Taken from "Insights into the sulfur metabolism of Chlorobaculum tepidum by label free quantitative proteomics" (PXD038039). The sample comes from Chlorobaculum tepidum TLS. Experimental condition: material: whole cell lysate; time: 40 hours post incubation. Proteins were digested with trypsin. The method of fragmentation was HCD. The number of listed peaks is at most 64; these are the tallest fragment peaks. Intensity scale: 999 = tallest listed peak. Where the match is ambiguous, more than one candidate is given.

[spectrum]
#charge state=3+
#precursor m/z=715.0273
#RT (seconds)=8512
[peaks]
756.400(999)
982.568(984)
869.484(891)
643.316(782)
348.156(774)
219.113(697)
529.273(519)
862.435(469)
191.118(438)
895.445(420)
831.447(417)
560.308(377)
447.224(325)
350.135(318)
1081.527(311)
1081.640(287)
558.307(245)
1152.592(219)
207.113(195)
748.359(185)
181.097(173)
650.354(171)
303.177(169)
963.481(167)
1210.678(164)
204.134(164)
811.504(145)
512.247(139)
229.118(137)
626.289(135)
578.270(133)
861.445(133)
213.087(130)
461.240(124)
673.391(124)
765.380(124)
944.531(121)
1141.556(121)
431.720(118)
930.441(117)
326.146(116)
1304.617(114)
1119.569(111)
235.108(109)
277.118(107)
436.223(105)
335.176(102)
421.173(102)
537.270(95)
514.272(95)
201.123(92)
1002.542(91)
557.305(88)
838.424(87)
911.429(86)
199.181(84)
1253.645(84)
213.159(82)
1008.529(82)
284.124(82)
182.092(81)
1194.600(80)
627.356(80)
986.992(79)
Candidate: VALGGAQELYGVTPDLTTMGK plus a sodium ion in place of a proton (+21.982 Da), site not determined (highly likely, 90%)
From protein: Glutamate-1-semialdehyde 2,1-aminomutase (hemL, Q8KAQ7)
Measured neutral mass: 2142.060 Da
Peak labels: 204.134 y2 | 335.176 y3 | 431.720 y8 2+ | 436.223 y4 | 537.270 y5 | 650.354 y6 | 748.359 b8 | 765.380 y7 | 861.445 b9 | 862.435 y8 | 930.441 y18 2+ | 963.481 y9 | 986.992 y19 2+ | 1081.527 b11 | 1119.569 y11